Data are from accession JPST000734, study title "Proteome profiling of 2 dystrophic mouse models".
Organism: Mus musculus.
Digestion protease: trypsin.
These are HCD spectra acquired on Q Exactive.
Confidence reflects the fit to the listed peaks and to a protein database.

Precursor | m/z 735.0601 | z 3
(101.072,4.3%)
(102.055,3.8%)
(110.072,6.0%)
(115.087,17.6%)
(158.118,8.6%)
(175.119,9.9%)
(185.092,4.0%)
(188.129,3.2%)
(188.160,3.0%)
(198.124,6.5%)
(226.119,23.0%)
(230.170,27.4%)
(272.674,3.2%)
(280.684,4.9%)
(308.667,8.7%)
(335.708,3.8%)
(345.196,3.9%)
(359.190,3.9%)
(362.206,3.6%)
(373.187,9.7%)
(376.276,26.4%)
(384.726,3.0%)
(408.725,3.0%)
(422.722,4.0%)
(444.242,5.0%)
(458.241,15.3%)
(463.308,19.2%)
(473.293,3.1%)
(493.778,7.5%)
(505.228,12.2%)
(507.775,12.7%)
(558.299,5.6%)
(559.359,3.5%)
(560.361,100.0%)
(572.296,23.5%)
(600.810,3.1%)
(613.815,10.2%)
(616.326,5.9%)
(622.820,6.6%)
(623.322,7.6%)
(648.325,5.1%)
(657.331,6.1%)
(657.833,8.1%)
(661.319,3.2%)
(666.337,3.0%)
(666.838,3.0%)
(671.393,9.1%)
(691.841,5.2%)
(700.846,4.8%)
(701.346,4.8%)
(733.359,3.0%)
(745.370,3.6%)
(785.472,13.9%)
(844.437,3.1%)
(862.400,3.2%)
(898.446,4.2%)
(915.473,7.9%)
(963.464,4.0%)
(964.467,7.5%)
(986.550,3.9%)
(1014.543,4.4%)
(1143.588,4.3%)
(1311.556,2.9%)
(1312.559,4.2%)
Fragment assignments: y3+ 560.361, intact tag 230.170, y1+ 376.276, b8++ 572.296, int. PQ 226.119, y2+ 463.308, b6++ 458.241, y5+ 785.472, b7++ 507.775, b9-H2O++ 613.815, b4++ 373.187, y4-NH3+ 671.393, b3++ 308.667, b10-H2O++ 13C 657.833, b6+ 915.473, b9++ 13C 623.322, b9++ 622.820, int. PQ-CO 198.124, b10-H2O++ 657.331, b3+ 616.326, y3++ 280.684, b11-NH3++ 701.346, b11-H2O++ 700.846, b7+ 1014.543, b8+ 1143.588, Q immonium 101.072, b6-NH3+ 898.446, int. SP 185.092, b5++ 422.722, a7+ 986.550, b1+ 345.196, E immonium 102.055, y4-H2O++ 335.708, b4+ 745.370, b5+ 844.437, b10++ 13C 666.838, y5-NH3++ 384.726, b10++ 666.337
Interpretation: (tmt)-DRDEVAVETSSPQPSK(tmt) [99%]
Modifications: a TMT 6/10/11-plex tag on the N-terminus and a TMT 6/10/11-plex tag on K16
Formula: C87[13C]8H157N23[15N]2O34
Monoisotopic mass: 2202.1534 Da
Explained intensity: 75%
Protein: CBP80/20-dependent translation initiation factor (Ctif, Q6PEE2)
Residues: 358-373
Species: Mus musculus